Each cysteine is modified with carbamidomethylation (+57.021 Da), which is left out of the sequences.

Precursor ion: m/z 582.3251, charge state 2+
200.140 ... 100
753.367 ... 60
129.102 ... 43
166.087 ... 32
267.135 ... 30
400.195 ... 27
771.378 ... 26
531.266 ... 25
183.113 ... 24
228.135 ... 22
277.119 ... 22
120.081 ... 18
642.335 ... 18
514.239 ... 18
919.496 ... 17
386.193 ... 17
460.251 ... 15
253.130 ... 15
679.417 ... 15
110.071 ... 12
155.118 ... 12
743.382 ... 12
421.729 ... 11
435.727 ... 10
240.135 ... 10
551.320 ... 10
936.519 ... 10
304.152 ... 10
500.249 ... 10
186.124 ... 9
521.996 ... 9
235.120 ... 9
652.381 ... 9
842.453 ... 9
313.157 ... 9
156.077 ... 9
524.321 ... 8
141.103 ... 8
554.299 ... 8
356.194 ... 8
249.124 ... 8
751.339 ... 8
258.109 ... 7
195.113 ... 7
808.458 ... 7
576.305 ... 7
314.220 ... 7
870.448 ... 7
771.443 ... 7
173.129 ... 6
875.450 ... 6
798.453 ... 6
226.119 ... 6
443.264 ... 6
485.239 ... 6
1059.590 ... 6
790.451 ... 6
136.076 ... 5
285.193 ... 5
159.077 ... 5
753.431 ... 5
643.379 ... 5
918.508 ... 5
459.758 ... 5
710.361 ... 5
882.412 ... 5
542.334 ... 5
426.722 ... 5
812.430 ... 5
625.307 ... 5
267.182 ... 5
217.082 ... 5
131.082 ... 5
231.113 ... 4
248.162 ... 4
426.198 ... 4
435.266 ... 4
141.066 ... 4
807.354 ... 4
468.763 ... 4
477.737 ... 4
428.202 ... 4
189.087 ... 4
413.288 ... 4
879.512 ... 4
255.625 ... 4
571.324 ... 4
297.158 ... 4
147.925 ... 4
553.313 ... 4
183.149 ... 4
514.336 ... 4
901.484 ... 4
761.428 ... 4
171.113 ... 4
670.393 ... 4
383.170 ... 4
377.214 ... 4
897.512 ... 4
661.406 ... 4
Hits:
1. NIQEKGKVTF [high]
PTMs: none
Chemical formula: C52H86N14O16
Theoretical neutral mass: 1162.6346 Da
Error: +0.9 ppm
Bond coverage: 7 of 9
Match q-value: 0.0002
Observed mass: 1162.636 Da
Peptide ends: one end was not made by the enzyme
Order taken from the database: N1-I2, G6-K7
Annotated peaks:
- y(1), 166.087
- y(2), 267.135
- y(5), 551.320
- y(6), 679.417
- y(7), 808.458
- y(8), 936.519
- y(8)²⁺, 468.763
- b(2), 228.135
- b(3), 356.194
- b(4), 485.239
- b(7), 798.453
- b(8), 897.512
- y(2)-H2O, 249.124
- y(6)-H2O, 661.406
- y(7)-H2O, 790.451
- y(8)-H2O, 918.508
- y(8)-NH3, 919.496
- y(8)-H2O²⁺, 459.758
- y(8)-NH3²⁺, 460.251
- b(8)-H2O, 879.512
- a(2), 200.140
- internal GKV, 285.193
- internal KGK, 314.220
- internal KGKV, 413.288
- internal EKGK, 443.264
- immonium F, 120.081

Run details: organism=Caenorhabditis elegans. Conditions of this sample: strain: syp-4::ha(ie29); gfp::cosa-1(meIs8); genotype: HA-tagged SYP-4, GFP-tagged COSA-1; material: meiotic nuclei from germline; time: young adult (48 hours after L1); medium: peptone-enriched nematode growth medium with E. coli OP50; treatment: bait: anti-HA antibody (SYP-4::HA); extract: anti-HA immunoprecipitation, in-gel digestion. The digest was prepared with chymotrypsin.